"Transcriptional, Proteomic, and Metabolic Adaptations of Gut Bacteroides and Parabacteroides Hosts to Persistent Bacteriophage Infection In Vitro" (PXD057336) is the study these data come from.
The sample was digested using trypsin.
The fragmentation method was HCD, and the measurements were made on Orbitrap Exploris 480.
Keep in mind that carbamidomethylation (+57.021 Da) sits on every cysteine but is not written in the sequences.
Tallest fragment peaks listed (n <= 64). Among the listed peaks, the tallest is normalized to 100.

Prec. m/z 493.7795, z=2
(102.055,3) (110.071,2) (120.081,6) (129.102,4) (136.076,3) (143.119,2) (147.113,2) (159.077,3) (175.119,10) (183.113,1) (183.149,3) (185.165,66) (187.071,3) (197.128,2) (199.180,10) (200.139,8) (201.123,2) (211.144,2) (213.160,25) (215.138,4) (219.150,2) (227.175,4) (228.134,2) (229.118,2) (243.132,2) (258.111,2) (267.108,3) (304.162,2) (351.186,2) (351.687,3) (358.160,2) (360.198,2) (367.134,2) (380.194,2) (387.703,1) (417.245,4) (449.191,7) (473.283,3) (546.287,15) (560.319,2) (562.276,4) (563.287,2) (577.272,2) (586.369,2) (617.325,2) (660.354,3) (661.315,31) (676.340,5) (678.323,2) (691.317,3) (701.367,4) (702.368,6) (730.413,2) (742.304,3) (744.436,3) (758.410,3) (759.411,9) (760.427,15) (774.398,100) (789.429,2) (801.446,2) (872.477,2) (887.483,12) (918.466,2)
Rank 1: VILDEIER
Assignment confidence: near certain, 99%
Mods: none | Formula: C43H75N11O15 | Intensity explained: 66% | Bonds covered: 7 of 7 | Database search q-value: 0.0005 | Residues whose order the peaks leave open: none
Assigned peaks: imm E = 102.055 | y1 = 175.119 | a2 = 185.165 | internal IL-28 = 199.180 | internal LD-28 = 201.123 | b2 = 213.160 | internal EI-28 = 215.138 | internal IL = 227.175 | internal LD = 229.118 | internal EI = 243.132 | y2 = 304.162 | internal LDE = 358.160 | y6(2+) = 387.703 | y3 = 417.245 | y4 = 546.287 | y5 = 661.315 | y6 = 774.398 | y7 = 887.483
Probable co-eluting peptide: NDHPIVLELGCGR/3 at m/z 493.92, with b3 = 367.134 | y4 = 449.191 | y5 = 562.276 | b5 = 577.272 | b6 = 676.340 | y6 = 691.317 | b7 = 789.429 | b8 = 918.466